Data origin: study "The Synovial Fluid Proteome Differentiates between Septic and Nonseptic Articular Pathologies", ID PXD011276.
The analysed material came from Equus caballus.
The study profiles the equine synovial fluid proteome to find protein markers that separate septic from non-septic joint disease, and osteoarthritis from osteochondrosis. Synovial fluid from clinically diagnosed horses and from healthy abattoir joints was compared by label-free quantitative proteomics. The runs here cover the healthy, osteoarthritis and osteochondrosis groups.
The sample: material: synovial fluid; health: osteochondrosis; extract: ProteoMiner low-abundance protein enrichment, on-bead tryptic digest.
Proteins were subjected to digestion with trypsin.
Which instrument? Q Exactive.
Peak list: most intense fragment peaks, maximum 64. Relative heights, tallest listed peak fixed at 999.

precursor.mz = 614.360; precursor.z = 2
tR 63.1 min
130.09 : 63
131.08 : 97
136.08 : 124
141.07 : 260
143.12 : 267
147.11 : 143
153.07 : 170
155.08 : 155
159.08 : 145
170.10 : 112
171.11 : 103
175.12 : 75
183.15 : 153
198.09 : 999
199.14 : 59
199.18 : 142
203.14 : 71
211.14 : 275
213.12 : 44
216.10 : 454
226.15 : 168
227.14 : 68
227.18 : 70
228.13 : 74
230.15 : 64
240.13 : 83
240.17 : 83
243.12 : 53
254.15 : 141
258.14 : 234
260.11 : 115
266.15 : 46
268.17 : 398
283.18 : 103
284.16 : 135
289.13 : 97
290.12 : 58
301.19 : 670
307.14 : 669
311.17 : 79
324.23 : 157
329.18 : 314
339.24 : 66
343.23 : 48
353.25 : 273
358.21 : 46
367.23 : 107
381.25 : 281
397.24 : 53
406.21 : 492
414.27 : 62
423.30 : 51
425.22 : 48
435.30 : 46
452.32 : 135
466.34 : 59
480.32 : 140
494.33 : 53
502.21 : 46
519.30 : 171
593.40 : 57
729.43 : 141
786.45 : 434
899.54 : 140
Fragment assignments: 130.09 is y1-NH3, 131.08 is a2, 141.07 is b2-H2O, 143.12 is GL-CO internal, 147.11 is y1, 155.08 is GP internal, 159.08 is b2, 171.11 is GL internal, 183.15 is PL-CO internal, 198.09 is b3-H2O, 199.18 is LI-CO internal, 211.14 is PL internal, 216.10 is b3, 227.18 is LI internal, 240.13 is SGL-H2O internal, 258.14 is SGL internal, 260.11 is VC[Carbamidomethyl] internal, 268.17 is IGP internal, 289.13 is y2-H2O, 290.12 is y2-NH3, 301.19 is a4, 307.14 is y2, 311.17 is b4-H2O, 324.23 is PLI internal, 329.18 is b4, 381.25 is LIGP internal, 406.21 is y3, 423.30 is PLIV internal, 519.30 is y4, 729.43 is y6, 786.45 is y7, 899.54 is y8
Proposed sequence: ASGLIGPLIVC[Carbamidomethyl]K - 99%
PTMs: carbamidomethylation on C11
Molecular formula: C55H98N14O15S
Theoretical neutral mass: 1226.7057 Da
Bond coverage: 9 of 11
From protein: Ceruloplasmin (CP, F6PQ46)
Residues: 189-200
Protein's organism: Equus caballus
Peptide ends: one end was not made by the enzyme